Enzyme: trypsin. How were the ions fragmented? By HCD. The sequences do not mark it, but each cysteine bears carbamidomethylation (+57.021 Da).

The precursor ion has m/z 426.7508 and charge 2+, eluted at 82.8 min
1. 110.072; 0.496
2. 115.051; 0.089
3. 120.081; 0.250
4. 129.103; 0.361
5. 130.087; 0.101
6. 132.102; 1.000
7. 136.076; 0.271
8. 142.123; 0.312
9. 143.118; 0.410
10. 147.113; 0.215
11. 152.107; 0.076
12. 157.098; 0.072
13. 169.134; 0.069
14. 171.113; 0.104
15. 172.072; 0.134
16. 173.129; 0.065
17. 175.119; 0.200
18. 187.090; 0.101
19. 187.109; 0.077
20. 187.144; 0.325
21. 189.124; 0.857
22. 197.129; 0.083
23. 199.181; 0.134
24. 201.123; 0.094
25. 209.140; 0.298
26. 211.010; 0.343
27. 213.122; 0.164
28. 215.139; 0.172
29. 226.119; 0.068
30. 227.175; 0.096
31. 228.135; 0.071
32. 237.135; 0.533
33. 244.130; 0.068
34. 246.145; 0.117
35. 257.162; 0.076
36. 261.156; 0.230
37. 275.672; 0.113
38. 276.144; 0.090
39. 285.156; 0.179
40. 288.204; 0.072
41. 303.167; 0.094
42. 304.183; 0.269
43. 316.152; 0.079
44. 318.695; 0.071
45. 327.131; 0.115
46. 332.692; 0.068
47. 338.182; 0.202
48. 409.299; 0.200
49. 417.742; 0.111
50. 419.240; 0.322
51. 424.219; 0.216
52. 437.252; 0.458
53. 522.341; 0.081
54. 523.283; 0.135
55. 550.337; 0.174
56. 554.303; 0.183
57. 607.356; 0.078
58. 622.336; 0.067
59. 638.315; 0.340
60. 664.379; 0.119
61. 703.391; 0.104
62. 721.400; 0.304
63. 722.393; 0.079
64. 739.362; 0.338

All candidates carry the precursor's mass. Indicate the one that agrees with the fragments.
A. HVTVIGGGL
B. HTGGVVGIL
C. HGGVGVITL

Result: A, HVTVIGGGL. Compare the matched b and y ions: 14 for A, 2 for B and 2 for C.

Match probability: 99%
Peak identities: {"132.10": "y1", "189.12": "y2", "246.15": "y3", "303.17": "y4", "237.14": "b2", "338.18": "b3", "437.25": "b4", "550.34": "b5", "275.67": "b5++", "607.36": "b6", "304.18": "b6++", "664.38": "b7", "332.69": "b7++", "721.40": "b8", "171.11": "y2-H2O", "228.14": "y3-H2O", "285.16": "y4-H2O", "419.24": "b4-H2O", "703.39": "b8-H2O", "209.14": "a2", "522.34": "a5", "417.74": "prec-H2O++", "115.05": "internal-GG", "172.07": "internal-GGG", "173.13": "internal-VT-CO", "201.12": "internal-VT", "110.07": "imm H"}